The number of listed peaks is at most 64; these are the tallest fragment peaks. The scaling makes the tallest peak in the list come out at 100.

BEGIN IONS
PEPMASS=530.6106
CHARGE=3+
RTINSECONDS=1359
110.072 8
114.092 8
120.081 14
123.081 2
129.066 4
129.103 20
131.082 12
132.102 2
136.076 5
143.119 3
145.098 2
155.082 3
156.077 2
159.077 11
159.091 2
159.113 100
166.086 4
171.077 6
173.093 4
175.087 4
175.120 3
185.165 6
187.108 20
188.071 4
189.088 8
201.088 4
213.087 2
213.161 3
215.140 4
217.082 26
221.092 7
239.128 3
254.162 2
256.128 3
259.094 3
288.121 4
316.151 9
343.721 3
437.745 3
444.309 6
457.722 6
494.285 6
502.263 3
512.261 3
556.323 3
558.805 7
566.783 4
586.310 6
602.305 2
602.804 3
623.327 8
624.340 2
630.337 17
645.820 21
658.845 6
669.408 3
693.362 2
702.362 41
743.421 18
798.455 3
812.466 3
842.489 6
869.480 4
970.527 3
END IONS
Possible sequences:
* SVSAEETAEIERRL [high]
Modifications: none
Molecular formula: C65H112N20O26
Theoretical neutral mass: 1588.8057 Da
Intensity explained: 52%
Observed mass: 1588.810 Da
Stretches of unproven order: S1-V2, T7-E9, I10-E11
Annotated peaks: y1 (132.102), y3 (444.309), y5^2 (343.721), y8^2 (494.285), y9^2 (558.805), y10^2 (623.327), y11^2 (658.845), y12^2 (702.362), b2 (187.108), y1-H2O (114.092), y4-NH3 (556.323), y5-NH3 (669.408), y6-NH3 (798.455), y7-NH3 (869.480), y8-NH3 (970.527), y12-H2O^2 (693.362), b3-H2O (256.128), a2 (159.113), SA-CO internal (131.082), TA-CO internal (145.098), TA-H2O internal (155.082), SA internal (159.077), TA internal (173.093), AE internal (201.088), EE internal (259.094), SAE internal (288.121)

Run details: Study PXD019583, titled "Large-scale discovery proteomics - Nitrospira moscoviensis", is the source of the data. Taxon: Nitrospira moscoviensis. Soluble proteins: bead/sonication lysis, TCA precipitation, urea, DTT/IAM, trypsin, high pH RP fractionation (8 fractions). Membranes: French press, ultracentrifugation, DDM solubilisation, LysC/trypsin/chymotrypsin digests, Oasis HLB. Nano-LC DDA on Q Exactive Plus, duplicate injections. Experimental condition: strain: M-1; genome: NZ_CP011801.1; material: cells; medium: NOB mineral salts medium with nitrite; setting: membrane bioreactor, steady state; extract: membrane protein fraction (DDM solubilised). enzyme=chymotrypsin.